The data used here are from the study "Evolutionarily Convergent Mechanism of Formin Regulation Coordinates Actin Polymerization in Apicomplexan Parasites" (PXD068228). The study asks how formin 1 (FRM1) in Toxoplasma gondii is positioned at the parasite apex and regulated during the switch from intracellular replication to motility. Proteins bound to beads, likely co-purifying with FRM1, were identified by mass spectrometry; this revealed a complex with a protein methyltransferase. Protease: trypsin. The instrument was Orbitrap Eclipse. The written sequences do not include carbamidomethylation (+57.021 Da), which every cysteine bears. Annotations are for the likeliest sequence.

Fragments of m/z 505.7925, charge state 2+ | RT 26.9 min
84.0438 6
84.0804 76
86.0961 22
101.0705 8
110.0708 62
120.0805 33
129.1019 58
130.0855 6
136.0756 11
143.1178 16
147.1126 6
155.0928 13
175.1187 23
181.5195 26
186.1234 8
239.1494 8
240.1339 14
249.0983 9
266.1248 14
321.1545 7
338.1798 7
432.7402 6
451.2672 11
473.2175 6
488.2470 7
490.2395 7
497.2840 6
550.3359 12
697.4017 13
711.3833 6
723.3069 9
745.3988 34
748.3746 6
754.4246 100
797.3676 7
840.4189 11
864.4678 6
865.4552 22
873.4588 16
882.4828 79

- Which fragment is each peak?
  y1 175.1187
y2 338.1798
y3 451.2672
y4 550.3359
y5 697.4017
y6 754.4246
y7 882.4828
y2-NH3 321.1545
y7-NH3 865.4552
b2-H2O 239.1494
b2-NH3 240.1339
parent-NH3^2+ 497.2840
imm. Q-NH3 84.0438
imm. K-NH3 84.0804
imm. L/I 86.0961
imm. Q 101.0705
imm. F 120.0805
imm. Y 136.0756

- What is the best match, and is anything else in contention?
  KQGFVIYR [99%]

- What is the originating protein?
  Ribosomal protein L15 (RPL15, A0A125YX57), residues 56 to 63.

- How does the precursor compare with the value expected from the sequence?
  Expected m/z 505.7927; deviation -0.4 ppm.